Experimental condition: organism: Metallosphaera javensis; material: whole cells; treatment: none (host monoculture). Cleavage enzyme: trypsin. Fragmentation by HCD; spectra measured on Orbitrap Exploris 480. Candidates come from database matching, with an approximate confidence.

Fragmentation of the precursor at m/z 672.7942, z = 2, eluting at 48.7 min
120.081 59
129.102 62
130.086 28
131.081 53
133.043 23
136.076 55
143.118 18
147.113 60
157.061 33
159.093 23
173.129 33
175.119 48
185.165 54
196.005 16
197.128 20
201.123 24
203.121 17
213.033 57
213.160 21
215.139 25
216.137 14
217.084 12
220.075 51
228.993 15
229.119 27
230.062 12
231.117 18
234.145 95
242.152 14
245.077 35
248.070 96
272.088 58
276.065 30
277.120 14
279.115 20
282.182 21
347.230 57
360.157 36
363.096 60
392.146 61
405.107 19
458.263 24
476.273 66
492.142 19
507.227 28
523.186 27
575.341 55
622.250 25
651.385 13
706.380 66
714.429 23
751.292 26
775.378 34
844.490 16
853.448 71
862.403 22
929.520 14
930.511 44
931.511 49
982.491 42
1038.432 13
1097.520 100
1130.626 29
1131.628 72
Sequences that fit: {"SC(cam)DEFMVEISK": "firm, 99%"}
Elemental formula: C56H89N13O21S2
Theoretical neutral mass: 1343.5737 Da
Mass error: +0.1 ppm
Intensity explained: 62%
Bonds covered: 9 of 10
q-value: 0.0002
Observed mass: 1343.574 Da
Peak annotations: imm(F) = 120.081 | y1-H2O = 129.102 | y1-NH3 = 130.086 | imm(C(cam)) = 133.043 | y1 = 147.113 | int. IS-CO = 173.129 | int. IS = 201.123 | int. MV-CO = 203.121 | y2-H2O = 216.137 | int. DE-CO = 217.084 | a2 = 220.075 | int. VE = 229.119 | b2-H2O = 230.062 | int. MV = 231.117 | y2 = 234.145 | int. DE = 245.077 | b2 = 248.070 | int. C(cam)D = 276.065 | int. EF = 277.120 | int. FM = 279.115 | y3 = 347.230 | int. MVE = 360.157 | b3 = 363.096 | int. DEF = 392.146 | int. C(cam)DE = 405.107 | y4-H2O = 458.263 | y4 = 476.273 | b4 = 492.142 | int. EFMV = 507.227 | int. DEFM = 523.186 | y5 = 575.341 | y6 = 706.380 | y7 = 853.448 | y8 = 982.491 | y9 = 1097.520